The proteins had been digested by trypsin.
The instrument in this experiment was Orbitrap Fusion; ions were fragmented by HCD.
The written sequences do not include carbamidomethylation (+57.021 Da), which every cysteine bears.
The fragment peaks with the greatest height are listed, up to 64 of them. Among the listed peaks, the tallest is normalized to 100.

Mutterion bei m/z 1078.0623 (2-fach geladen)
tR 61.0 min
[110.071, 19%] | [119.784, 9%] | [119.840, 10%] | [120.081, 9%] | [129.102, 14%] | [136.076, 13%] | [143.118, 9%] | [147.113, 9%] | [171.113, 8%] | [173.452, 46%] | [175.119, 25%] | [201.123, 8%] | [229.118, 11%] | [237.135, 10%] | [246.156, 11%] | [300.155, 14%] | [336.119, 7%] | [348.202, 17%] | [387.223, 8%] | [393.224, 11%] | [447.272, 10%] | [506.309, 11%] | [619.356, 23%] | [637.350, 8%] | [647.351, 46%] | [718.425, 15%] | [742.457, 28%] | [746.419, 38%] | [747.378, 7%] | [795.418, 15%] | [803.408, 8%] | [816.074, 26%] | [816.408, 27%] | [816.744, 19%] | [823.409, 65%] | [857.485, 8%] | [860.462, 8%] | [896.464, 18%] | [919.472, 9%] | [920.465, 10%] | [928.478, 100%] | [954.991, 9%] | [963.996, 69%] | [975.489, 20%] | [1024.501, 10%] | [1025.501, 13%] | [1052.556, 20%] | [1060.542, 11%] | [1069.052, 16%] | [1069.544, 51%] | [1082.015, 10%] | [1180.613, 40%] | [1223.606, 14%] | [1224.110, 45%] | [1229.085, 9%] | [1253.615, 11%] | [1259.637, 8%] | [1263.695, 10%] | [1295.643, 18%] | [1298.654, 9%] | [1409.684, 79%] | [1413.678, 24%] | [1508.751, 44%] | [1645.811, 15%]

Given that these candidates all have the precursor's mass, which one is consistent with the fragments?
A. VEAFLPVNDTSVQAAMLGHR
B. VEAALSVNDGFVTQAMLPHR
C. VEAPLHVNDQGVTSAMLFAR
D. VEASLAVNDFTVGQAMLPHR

Selected: C, VEAPLHVNDQGVTSAMLFAR. Matched b and y ions stand at 6 for A, 6 for B, 23 for C and 5 for D.

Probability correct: 0.90
Assigned peaks: 175.119 = y1, 246.156 = y2, 393.224 = y3, 506.309 = y4, 637.350 = y5, 795.418 = y7, 896.464 = y8, 1052.556 = y10, 1180.613 = y11, 1295.643 = y12, 1409.684 = y13, 1508.751 = y14, 1645.811 = y15, 823.409 = y15^2, 928.478 = y17^2, 963.996 = y18^2, 229.118 = b2, 300.155 = b3, 647.351 = b6, 746.419 = b7, 860.462 = b8, 975.489 = b9, 1259.637 = b12, 919.472 = y17-18^2, 954.991 = y18-18^2, 201.123 = a2, 619.356 = a6, 718.425 = a7, 1069.052 = precursor-18^2, 1069.544 = precursor-17^2, 237.135 = HV internal, 348.202 = PLH internal, 447.272 = PLHV internal, 110.071 = immonium H, 120.081 = immonium F